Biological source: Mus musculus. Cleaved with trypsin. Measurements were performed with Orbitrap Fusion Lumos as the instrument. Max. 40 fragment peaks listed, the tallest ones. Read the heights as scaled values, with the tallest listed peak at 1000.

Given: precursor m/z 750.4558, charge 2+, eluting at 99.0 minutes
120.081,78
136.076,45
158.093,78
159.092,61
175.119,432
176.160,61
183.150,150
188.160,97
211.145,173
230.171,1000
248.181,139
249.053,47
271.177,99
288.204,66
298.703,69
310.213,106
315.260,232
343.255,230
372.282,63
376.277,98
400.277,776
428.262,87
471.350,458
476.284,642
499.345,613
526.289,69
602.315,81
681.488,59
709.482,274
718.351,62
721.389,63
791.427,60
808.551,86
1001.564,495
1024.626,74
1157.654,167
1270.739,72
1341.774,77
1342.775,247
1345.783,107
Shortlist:
1. (+229.16)-LGVPIVTDSTLR	99%
Mods: a TMT 6/10/11-plex tag on the N-terminus
Formula: C64[13C]4H119N16[15N]O20
Matched intensity: 81%
Bond coverage: 8 of 11
Protein: Syntaxin-binding protein 1 (Stxbp1, O08599)
Position in protein: 446-457
Organism: Mus musculus
Stretches of unproven order: P4-I5, T7-D8, S9-T10
Peak annotations: {"y1-17": 158.093, "y1": 175.119, "int PI-28": 183.150, "int PI": 211.145, "intact tag": 230.171, "y2-17": 271.177, "y2": 288.204, "int VPI": 310.213, "a1": 315.260, "b1": 343.255, "a2": 372.282, "b2": 400.277, "a3": 471.350, "y4": 476.284, "b3": 499.345, "int PIVTD": 526.289, "a5": 681.488, "b5": 709.482, "y7": 791.427, "b6": 808.551, "y9": 1001.564, "b8": 1024.626, "y11": 1157.654}